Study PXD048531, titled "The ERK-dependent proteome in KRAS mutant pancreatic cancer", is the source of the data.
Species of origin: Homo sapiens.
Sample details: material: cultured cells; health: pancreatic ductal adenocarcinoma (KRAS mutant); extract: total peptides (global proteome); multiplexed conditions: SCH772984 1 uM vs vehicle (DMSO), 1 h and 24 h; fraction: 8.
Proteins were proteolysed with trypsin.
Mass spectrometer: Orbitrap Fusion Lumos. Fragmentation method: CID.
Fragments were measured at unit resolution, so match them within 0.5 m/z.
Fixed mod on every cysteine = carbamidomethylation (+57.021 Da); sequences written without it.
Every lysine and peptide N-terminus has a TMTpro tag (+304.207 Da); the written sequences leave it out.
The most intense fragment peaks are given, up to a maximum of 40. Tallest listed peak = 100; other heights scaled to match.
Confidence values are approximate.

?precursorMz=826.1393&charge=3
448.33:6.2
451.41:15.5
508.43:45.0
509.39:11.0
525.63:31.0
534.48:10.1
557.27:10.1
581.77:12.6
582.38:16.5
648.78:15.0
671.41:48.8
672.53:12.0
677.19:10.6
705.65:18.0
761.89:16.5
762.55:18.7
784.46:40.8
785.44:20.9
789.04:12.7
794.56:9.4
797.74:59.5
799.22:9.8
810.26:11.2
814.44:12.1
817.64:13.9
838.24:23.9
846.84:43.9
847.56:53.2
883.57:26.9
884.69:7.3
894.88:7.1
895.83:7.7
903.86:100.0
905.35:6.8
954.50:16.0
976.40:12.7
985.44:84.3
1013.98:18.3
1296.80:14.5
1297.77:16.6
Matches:
1. DHPAVAATLN[+0.9840]NLAVLYGK | toss-up
2. DHPAVAATLNN[+0.9840]LAVLYGK | toss-up
Too few site-determining ions to place the modification firmly.
Ion assignments under the best match: {"y1+ +K": 451.41, "y2+ +G": 508.43, "y3+ +Y": 671.41, "y4+ +L": 784.46, "y5+ +V": 883.57, "y6+ +A": 954.50, "y9+ +N[+0.9840]NL": 1296.80, "b2+ +DH": 557.27, "b6++": 448.33, "b12++": 761.89, "b13++ +A": 797.74, "b14++ +V": 846.84, "b15++ +L": 903.86, "b16++ +Y": 985.44, "b17++ +G": 1013.98, "b9-H2O++": 581.77, "b8++ or y7++": 534.48, "y9++ or b10++": 648.78, "y10++ or b11++": 705.65, "y2+ isotope": 509.39, "y3+ isotope": 672.53, "y4+ isotope": 785.44, "y5+ isotope": 884.69}